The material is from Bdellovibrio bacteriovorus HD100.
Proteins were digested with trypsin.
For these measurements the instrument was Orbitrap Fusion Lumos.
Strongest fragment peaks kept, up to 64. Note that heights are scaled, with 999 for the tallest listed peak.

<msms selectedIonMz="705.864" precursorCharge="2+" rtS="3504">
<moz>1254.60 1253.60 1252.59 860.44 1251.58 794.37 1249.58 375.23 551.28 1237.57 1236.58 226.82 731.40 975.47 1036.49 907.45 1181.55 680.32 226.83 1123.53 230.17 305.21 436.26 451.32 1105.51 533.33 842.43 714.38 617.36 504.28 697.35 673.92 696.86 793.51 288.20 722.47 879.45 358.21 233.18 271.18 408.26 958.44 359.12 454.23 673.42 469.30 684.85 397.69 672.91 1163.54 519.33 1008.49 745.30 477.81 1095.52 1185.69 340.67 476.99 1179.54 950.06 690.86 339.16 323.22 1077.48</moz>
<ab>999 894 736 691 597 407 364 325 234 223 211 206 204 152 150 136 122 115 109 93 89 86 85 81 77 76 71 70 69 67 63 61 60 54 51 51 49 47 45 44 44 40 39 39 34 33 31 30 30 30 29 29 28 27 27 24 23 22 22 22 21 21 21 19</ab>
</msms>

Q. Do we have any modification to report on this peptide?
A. Yes, the peptide has a TMTpro tag on the N-terminus.

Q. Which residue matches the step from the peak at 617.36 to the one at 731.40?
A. That is a gap of 114.04, so it matches asparagine (N) (residue mass 114.04).

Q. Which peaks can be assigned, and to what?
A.
* 860.44 = y7
* 794.37 = b4
* 375.23 = y3
* 551.28 = b2
* 731.40 = y6
* 975.47 = y8
* 1036.49 = b6
* 907.45 = b5
* 680.32 = b3
* 1123.53 = b7
* 305.21 = cleaved tag
* 436.26 = b1
* 1105.51 = b7-H2O
* 842.43 = y7-H2O
* 714.38 = y6-NH3
* 617.36 = y5
* 504.28 = y4
* 697.35 = parent-NH3++
* 696.86 = parent-H2O++
* 288.20 = y2
* 879.45 = a5
* 358.21 = y3-NH3
* 271.18 = y2-NH3
* 408.26 = a1
* 958.44 = y8-NH3
* 359.12 = int DEN
* 1008.49 = a6

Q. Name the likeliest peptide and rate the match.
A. (tmtpro)-MDENLESLR
Chance of being right: 0.99

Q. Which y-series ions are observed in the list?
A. y2, y3, y4, y5, y6, y7 and y8.

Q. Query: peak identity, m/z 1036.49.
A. Identity of m/z 1036.49: b6 - the first 6 residues (MDENLE), charge 1+.

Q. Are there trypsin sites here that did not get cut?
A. Zero missed sites.